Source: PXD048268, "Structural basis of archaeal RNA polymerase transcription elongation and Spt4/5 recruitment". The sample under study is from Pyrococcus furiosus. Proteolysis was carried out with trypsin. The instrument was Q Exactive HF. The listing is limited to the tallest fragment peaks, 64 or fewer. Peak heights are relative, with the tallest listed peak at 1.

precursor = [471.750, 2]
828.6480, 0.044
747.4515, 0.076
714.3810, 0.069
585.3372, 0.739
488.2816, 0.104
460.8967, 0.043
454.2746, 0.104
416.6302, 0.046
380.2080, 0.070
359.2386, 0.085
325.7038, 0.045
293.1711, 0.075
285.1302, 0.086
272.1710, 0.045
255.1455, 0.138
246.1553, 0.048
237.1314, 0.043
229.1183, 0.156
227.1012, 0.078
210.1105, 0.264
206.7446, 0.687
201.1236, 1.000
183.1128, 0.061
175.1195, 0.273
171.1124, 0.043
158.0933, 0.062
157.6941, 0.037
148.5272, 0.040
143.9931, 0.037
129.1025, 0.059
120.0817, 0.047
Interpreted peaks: 201.1236 a2+ | 585.3372 y5+ | 175.1195 y1+ | 229.1183 b2+ | 488.2816 y4+ | 359.2386 y3+ | 227.1012 EP internal | 293.1711 y5++ | 714.3810 y6+ | 158.0933 y1-NH3+ | 246.1553 y2+
Potential peptides:
1. DLEPEIAR | confident
Molecular formula: C40H67N11O15
Theoretical neutral mass: 941.4818 Da
Backbone bonds with an ion: 6 of 7
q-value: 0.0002
Protein's organism: Pyrococcus furiosus
Observed mass: 941.485 Da